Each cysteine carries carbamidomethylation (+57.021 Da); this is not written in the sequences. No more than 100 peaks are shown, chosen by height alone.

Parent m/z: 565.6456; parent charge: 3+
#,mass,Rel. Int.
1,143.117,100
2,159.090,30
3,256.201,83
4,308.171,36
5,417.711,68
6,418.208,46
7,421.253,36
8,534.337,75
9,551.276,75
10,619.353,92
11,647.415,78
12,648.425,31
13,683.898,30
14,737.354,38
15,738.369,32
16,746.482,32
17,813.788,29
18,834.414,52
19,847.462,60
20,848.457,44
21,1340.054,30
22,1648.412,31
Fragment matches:
143.117  a2+
647.415  b6+
534.337  b5+
551.276  y5+
417.711  y7++
834.414  y7+
737.354  y6+
308.171  b3+
421.253  b4+
746.482  b7+
159.090  immonium W
Sequences that fit: {"VAHLILVDPWGFAEK": "confident, 99%"}
Molecular formula: C82H123N19O20
Intensity explained: 55%
Cleavages seen: 8 of 14
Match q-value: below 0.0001
Protein: Abhydrolase domain-containing protein lid-1 (lid-1, O02218)
Precursor neutral mass: 1693.915 Da

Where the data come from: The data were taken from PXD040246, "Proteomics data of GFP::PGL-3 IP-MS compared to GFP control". Organism of origin: Caenorhabditis elegans. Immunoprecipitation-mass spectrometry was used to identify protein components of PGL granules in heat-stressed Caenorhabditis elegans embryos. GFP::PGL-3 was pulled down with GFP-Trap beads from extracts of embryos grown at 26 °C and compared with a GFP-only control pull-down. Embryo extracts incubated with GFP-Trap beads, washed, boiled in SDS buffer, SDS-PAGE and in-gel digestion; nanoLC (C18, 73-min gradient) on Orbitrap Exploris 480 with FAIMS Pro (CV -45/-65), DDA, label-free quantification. The proteins were cleaved with trypsin. How were the spectra acquired? On Orbitrap Exploris 480, using HCD.